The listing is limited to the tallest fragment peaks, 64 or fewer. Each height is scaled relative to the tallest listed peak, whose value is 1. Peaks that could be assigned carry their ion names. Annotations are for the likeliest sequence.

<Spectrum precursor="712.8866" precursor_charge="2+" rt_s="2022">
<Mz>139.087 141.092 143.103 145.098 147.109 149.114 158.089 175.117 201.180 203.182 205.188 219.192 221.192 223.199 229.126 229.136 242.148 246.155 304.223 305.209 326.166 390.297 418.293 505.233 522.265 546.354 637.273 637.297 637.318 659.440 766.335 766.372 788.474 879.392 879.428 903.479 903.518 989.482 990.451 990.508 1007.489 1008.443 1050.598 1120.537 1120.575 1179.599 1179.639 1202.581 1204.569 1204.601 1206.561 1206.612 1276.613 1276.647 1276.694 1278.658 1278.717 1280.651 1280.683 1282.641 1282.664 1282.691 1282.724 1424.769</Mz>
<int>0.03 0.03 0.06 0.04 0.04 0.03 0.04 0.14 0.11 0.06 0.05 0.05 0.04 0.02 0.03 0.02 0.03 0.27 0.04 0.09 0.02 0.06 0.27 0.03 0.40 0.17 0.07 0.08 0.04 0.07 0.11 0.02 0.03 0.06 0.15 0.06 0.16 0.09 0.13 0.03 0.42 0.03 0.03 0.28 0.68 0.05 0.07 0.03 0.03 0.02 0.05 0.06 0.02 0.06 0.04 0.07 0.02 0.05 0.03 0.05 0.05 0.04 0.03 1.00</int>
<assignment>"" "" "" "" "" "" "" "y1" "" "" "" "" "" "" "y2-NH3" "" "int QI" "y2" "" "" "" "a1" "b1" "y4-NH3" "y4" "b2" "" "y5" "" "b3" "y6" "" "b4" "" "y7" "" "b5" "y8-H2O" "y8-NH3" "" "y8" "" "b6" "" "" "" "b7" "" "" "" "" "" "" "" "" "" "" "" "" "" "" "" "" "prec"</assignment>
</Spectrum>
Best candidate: (+304.21)-LQIEDFEAR - high, 99%
Modifications: an iTRAQ 8-plex tag on the N-terminus
Mass error: -1.9 ppm
Backbone bonds with an ion: 8 of 8
Protein: NADH dehydrogenase [ubiquinone] 1 alpha subcomplex subunit 13 (NDUFA13, A0ABI8AER6)
Residues: 60-68
Neutral mass: 1423.759 Da
Stretches of unproven order: none

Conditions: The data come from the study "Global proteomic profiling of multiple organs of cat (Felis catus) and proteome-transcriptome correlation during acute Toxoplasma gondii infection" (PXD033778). Taxon: Felis catus. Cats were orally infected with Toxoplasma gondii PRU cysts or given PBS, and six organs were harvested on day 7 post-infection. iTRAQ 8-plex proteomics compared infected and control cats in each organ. Recorded for this sample: time: 7 days post-infection. Digest: trypsin. Note that the instrument was TripleTOF 5600.